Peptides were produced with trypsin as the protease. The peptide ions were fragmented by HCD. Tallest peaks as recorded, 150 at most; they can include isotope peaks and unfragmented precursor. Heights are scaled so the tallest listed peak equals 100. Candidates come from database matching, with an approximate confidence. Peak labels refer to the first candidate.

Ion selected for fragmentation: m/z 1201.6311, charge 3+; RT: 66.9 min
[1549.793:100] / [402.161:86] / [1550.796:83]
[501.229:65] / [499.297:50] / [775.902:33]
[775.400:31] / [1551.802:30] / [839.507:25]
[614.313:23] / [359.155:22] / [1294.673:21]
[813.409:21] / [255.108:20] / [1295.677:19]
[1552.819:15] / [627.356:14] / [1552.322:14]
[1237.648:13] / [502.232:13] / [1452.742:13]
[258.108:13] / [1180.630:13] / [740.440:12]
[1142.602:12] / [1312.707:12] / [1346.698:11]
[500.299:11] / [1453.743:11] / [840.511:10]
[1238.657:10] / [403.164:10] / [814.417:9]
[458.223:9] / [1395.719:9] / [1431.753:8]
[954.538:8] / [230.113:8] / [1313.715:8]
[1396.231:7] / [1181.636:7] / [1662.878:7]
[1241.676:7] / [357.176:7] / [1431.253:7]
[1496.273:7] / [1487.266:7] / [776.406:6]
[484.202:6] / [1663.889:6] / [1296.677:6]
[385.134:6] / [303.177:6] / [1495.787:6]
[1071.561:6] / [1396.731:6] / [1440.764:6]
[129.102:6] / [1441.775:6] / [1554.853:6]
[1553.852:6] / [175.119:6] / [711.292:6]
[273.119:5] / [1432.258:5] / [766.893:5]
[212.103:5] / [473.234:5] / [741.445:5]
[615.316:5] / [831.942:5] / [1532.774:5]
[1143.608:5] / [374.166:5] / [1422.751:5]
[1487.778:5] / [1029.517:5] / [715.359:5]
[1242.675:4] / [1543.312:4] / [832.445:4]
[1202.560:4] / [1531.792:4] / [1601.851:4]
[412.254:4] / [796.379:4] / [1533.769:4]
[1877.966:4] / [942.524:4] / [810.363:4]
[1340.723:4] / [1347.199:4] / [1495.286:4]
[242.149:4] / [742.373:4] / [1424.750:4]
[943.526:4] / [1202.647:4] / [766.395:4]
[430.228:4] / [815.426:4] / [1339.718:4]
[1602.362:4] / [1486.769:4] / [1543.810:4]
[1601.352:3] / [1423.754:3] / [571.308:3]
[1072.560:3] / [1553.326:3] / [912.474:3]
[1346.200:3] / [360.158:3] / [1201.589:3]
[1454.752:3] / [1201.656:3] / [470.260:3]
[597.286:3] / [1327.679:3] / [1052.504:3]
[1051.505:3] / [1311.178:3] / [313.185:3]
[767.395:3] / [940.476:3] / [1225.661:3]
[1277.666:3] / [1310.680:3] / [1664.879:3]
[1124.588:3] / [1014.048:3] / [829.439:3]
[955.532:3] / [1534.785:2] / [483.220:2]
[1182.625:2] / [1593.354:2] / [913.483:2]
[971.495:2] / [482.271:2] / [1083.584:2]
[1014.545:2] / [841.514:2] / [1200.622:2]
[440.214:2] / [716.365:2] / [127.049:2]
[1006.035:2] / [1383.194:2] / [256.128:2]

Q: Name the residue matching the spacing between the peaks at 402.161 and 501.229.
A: Peak-to-peak difference 99.068; matches valine (V), residue mass 99.068.

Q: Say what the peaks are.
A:
y15	1549.79
b3	402.16
y15+i	1550.80
b4	501.23
y4	499.30
y15^2+i	775.90
y15^2	775.40
y15+2i	1551.80
y7	839.51
b5	614.31
y12	1294.67
b7	813.41
b2-H2O	255.11
y12+i	1295.68
y5	627.36
y11	1237.65
b4+i	502.23
y14	1452.74
internal QE	258.11
y10	1180.63
y6	740.44
y4+i	500.30
y14+i	1453.74
y7+i	840.51
y11+i	1238.66
b3+i	403.16
b7+i	814.42
internal ESQL	458.22
y13	1395.72
y27^2+i	1431.75
y8	954.54
internal QE-CO	230.11
y10+i	1181.64
y16	1662.88
internal QEV	357.18
y27^2	1431.25
y15^2+2i	776.41
b4-NH3	484.20
y16+i	1663.89
y12+2i	1296.68
b3-NH3	385.13
y2	303.18
y28^2+i	1495.79
y13+i	1396.73
y1	175.12
b2	273.12
y27^2+2i	1432.26
y15-NH3^2	766.89
internal GGP	212.10
a4	473.23
y6+i	741.45
b5+i	615.32
y16^2	831.94
y15-NH3	1532.77
a3	374.17
y29-NH3^2	1543.31
y16^2+i	832.45
y15-H2O	1531.79
y30^2+i	1601.85
internal VLQA	412.25
b7-NH3	796.38
y15-NH3+i	1533.77
y18	1877.97
b12+i	1340.72
y28^2	1495.29
internal LQ	242.15
b6	742.37
y15-H2O^2	766.40
b7+2i	815.43
b12	1339.72
y30^2+2i	1602.36
y29-NH3^2+i	1543.81
y30^2	1601.35
b8	912.47
y25^2	1346.20
y14+2i	1454.75
internal QEVL	470.26
b5-NH3	597.29
y24^2+i	1311.18
internal LQA	313.19
y15-NH3^2+i	767.40
y24^2	1310.68
y16+2i	1664.88
y15-NH3+2i	1534.79
b4-H2O	483.22
b8+i	913.48
y4-NH3	482.27
y9	1083.58
y7+2i	841.51
internal PGT	256.13

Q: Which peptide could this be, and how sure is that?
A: (+43.01)-TQEVLQAVAEKVKEESQLPGTGGPEDVLQPVQR (confident)

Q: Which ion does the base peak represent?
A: Assignment for m/z 1549.793: y15, i.e. the last 15 residues (PGTGGPEDVLQPVQR), charge 1+.

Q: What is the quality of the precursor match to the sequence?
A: Since the calculated m/z is 1201.6269, the error works out to +3.5 ppm.

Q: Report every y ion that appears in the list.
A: y1, y2, y4, y5, y6, y7, y8, y9, y10, y11, y12, y13, y14, y15, y16, y18, y24, y25, y27, y28 and y30.